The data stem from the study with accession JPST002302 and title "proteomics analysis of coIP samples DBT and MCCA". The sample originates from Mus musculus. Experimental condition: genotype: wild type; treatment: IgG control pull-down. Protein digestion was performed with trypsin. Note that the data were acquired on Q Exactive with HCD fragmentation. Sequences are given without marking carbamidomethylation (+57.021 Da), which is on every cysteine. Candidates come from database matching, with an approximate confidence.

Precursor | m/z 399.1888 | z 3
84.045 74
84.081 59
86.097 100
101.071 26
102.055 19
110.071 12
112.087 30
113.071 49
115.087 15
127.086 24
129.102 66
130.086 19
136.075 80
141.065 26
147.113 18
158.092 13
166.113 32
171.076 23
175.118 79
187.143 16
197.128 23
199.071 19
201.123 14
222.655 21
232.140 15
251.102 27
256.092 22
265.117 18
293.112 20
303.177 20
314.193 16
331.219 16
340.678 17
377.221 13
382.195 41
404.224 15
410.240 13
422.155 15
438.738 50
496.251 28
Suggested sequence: [+26.0157]-GGDLM[+15.9949]AYDRR
Est. probability: 85%
Precursor error: -0.5 ppm | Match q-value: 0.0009 | Species: Mus musculus | Neutral mass: 1194.545 Da
Fragment annotation:
* 84.045 = b1
* 86.097 = immonium L/I
* 112.087 = immonium R-NH3
* 113.071 = a2
* 136.075 = immonium Y
* 141.065 = b2
* 158.092 = y1-NH3
* 166.113 = y2++
* 175.118 = y1
* 256.092 = b3
* 314.193 = y2-NH3
* 331.219 = y2
* 340.678 = y5++